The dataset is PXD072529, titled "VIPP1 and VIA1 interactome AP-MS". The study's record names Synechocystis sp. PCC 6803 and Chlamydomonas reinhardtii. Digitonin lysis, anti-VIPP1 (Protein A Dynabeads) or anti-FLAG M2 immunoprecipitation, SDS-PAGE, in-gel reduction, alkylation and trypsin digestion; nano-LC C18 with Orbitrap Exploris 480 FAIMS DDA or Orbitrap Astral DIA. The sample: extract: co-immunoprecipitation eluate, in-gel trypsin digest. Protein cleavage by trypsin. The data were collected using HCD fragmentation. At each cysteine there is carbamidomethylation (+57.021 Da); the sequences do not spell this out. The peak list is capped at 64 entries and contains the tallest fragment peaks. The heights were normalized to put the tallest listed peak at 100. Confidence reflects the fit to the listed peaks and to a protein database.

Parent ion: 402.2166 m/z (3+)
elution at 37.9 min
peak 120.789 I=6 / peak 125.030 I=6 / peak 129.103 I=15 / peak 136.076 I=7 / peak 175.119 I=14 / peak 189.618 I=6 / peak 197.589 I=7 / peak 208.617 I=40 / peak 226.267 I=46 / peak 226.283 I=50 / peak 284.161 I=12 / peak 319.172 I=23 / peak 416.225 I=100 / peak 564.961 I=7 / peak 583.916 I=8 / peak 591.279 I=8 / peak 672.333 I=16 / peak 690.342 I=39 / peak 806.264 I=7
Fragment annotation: 136.08 Imm-Y, 175.12 y(1), 208.62 y(4) 2+, 284.16 int(PSV), 319.17 y(3), 416.23 y(4), 591.28 b(5), 672.33 b(6)-H2O, 690.34 b(6)
Likeliest peptide: DYKPSVVPGSR
Confidence: 99%
Runners-up: none close
Modified residues: none; Chemical formula: C53H85N15O17; Precursor error: +2.6 ppm; Matched intensity: 62%; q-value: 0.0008; Protein: Uncharacterized protein (CHLRE_13g576400v5, A8HT91); Position in protein: 55-65; Observed mass: 1203.628 Da; Order taken from the database: D1-S5, G9-S10